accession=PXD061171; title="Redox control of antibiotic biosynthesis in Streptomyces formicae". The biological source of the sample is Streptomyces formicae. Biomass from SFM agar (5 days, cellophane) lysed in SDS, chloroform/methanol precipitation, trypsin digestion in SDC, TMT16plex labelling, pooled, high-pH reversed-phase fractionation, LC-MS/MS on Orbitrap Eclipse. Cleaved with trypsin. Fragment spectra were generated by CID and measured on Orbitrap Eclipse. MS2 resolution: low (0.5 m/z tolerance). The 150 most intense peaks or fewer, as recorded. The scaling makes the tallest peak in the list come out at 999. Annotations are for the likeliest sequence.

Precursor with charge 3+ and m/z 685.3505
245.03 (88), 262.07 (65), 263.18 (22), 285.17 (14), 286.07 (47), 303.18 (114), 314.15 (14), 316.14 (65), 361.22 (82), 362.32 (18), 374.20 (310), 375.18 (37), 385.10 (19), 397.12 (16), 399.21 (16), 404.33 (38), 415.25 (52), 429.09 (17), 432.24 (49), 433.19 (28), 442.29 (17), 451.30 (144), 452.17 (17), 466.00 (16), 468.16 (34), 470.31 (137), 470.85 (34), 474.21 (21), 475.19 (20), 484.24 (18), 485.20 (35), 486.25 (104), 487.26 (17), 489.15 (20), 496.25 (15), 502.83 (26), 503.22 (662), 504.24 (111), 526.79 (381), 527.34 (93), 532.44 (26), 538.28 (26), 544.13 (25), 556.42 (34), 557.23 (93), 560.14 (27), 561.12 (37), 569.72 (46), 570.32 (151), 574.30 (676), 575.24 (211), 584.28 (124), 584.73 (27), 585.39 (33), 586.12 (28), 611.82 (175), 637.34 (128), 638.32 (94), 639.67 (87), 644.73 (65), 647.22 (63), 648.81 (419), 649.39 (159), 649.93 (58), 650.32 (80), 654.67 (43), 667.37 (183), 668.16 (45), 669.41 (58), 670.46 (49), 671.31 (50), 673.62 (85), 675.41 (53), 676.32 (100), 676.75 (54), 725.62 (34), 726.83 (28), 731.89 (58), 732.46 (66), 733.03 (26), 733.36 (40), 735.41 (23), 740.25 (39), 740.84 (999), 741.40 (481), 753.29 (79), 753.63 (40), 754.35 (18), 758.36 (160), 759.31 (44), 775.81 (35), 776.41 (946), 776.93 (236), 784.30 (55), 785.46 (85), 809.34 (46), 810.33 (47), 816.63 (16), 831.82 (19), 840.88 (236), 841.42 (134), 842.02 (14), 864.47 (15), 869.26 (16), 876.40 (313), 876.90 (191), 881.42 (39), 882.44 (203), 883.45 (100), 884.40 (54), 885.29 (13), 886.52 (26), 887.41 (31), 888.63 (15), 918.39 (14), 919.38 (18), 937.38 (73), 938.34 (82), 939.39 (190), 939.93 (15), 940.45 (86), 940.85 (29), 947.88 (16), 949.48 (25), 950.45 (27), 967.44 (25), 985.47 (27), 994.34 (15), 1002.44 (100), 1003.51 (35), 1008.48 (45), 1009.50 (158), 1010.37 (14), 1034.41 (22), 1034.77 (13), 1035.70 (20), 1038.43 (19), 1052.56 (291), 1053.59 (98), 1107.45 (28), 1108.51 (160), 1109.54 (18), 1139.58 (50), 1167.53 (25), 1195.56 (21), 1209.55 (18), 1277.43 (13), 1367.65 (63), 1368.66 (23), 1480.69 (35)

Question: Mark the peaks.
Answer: [(303.18, "y(2) +QR"), (374.20, "y(3) +A"), (503.22, "y(4) +E"), (574.30, "y(5) +A"), (758.36, "y(7) +AI"), (887.41, "y(8) +E"), (1002.44, "y(9) +D"), (404.33, "b(1) +(tmtpro)-V"), (882.44, "b(5)"), (939.39, "b(6) +G"), (470.31, "b(6)^2+"), (1052.56, "b(7) +L"), (526.79, "b(7)^2+"), (1167.53, "b(8) +D"), (584.28, "b(8)^2+"), (648.81, "b(9)^2+ +E"), (1367.65, "b(10) +A"), (1480.69, "b(11) +I"), (740.84, "b(11)^2+"), (776.41, "b(12)^2+ +A"), (840.88, "b(13)^2+ +E"), (876.40, "b(14)^2+ +A"), (485.20, "y(4)-18"), (486.25, "y(4)-17"), (557.23, "y(5)-17"), (735.41, "b(4)-18"), (375.18, "y(3) 13C"), (487.26, "y(4)-17 13C"), (504.24, "y(4) 13C"), (575.24, "y(5) 13C"), (883.45, "b(5) 13C"), (1003.51, "y(9) 13C"), (1053.59, "b(7) 13C"), (1368.66, "b(10) 13C")]

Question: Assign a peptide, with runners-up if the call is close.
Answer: (tmtpro)-VDSFEGLDEAIAEAQR (99%)

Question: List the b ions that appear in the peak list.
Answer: b1, b5, b6, b7, b8, b9, b10, b11, b12, b13 and b14.

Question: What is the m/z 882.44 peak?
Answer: The ion b(5) gives the peak at m/z 882.44; it corresponds to the first 5 residues (VDSFE), charge 1+.

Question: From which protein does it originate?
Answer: D-alanine--D-alanine ligase (ddl, A0A291QGW7), residues 232 to 247.

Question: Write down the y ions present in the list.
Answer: y2, y3, y4, y5, y7, y8 and y9.